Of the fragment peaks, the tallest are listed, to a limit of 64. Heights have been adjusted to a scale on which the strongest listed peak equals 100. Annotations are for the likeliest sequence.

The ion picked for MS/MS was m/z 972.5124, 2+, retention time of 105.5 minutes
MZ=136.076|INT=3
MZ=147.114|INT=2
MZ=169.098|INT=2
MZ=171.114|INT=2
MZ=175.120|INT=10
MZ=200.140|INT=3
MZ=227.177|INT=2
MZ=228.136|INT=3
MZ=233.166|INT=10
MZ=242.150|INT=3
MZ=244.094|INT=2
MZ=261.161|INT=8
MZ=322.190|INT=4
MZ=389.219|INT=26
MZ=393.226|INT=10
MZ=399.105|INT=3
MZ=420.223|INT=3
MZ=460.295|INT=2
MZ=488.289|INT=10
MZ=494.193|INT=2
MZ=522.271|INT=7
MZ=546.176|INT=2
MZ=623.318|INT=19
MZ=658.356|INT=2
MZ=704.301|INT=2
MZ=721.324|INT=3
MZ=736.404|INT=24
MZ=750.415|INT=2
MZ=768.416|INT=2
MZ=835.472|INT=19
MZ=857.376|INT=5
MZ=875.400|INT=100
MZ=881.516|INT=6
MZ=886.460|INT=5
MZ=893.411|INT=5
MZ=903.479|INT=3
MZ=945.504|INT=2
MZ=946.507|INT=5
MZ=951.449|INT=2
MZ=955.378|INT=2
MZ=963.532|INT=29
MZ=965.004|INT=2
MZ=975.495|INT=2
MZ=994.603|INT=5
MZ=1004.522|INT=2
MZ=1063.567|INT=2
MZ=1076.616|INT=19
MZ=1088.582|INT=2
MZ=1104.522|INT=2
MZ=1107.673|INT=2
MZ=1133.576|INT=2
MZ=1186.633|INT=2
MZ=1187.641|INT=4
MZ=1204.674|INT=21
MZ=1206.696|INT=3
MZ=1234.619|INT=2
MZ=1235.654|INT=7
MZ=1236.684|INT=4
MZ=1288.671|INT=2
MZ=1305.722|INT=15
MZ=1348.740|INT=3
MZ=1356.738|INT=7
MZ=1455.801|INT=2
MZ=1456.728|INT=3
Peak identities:
175.120  y1
322.190  y2
393.226  y3
522.271  y4
623.318  y5
736.404  y6
835.472  y7
963.532  y8
1076.616  y9
1204.674  y10
1305.722  y11
1456.728  y12
261.161  b2
389.219  b3
488.289  b4
946.507  y8-NH3
1187.641  y10-NH3
233.166  a2
460.295  a4
200.140  internal QV-CO
228.136  internal QV
242.150  internal IQ
494.193  internal C(triox)TQL
Match: FIQVC(triox)TQLQVLTEAFR (0.90)
Modified residues: trioxidation on C5 | Elemental formula: C86H138N22O27S | Theoretical neutral mass: 1942.9822 Da | Precursor mass error: +14.4 ppm | Cleavages seen: 14 of 15 | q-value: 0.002 | Taxon: Homo sapiens | Neutral mass: 1943.010 Da | Order taken from the database: F1-I2

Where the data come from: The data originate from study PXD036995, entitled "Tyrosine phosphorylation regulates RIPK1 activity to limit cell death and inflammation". The biological material was derived from Homo sapiens. The sample: strain: HEK293T; material: cells; genotype: overexpression of Flag-tagged human RIPK1; treatment: anti-Flag pull-down of Flag-RIPK1; extract: anti-Flag immunoprecipitate, in-gel tryptic digest. Enzyme used for proteolysis: trypsin. The instrument was Orbitrap Fusion, and the fragmentation method was HCD.